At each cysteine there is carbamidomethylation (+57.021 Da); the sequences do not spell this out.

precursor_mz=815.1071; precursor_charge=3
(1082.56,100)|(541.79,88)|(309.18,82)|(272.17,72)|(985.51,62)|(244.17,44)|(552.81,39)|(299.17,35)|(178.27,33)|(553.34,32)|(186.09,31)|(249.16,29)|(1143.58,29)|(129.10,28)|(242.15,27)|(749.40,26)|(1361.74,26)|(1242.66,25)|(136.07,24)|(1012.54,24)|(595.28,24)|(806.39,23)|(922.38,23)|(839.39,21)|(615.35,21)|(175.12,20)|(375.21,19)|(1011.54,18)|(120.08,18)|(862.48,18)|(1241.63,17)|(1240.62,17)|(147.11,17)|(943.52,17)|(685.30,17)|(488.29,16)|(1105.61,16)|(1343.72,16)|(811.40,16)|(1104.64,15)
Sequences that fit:
1) GQAGGKLHIIEVGTPPTGNQPFPK	0.90
PTMs: none
Calculated mass: 2442.3019 Da
Precursor mass error: -1.0 ppm
Cleavages seen: 10 of 23
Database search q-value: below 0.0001
Precursor neutral mass: 2442.299 Da
Order not fixed by the main ion series: G1-Q2, A3-H8, I10-E11, G13-T14, P16-Q20, P21-F22
Peak labels:
(1082.56,100) [y10]|(541.79,88) [y10++]|(309.18,82) [?]|(272.17,72) [?]|(985.51,62) [y9]|(244.17,44) [y2]|(552.81,39) [b11++]|(299.17,35) [?]|(178.27,33) [?]|(553.34,32) [?]|(186.09,31) [b2]|(249.16,29) [?]|(1143.58,29) [?]|(129.10,28) [y1-H2O]|(242.15,27) [?]|(749.40,26) [b8]|(1361.74,26) [b14]|(1242.66,25) [?]|(136.07,24) [?]|(1012.54,24) [?]|(595.28,24) [internal-PPTGNQ]|(806.39,23) [?]|(922.38,23) [?]|(839.39,21) [?]|(615.35,21) [?]|(175.12,20) [?]|(375.21,19) [b8++]|(1011.54,18) [?]|(120.08,18) [immonium F]|(862.48,18) [b9]|(1241.63,17) [y12 isotope]|(1240.62,17) [y12]|(147.11,17) [y1]|(943.52,17) [?]|(685.30,17) [?]|(488.29,16) [y4]|(1105.61,16) [?]|(1343.72,16) [b14-H2O]|(811.40,16) [?]|(1104.64,15) [b11]

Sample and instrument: The material is from Mus musculus. Conditions of this sample: material: kidney; time: adult; extract: 80S ribosome (monosome) proteins. Proteins were subjected to digestion with trypsin. Peptides were fragmented with HCD and the spectra were recorded on Orbitrap Fusion Lumos.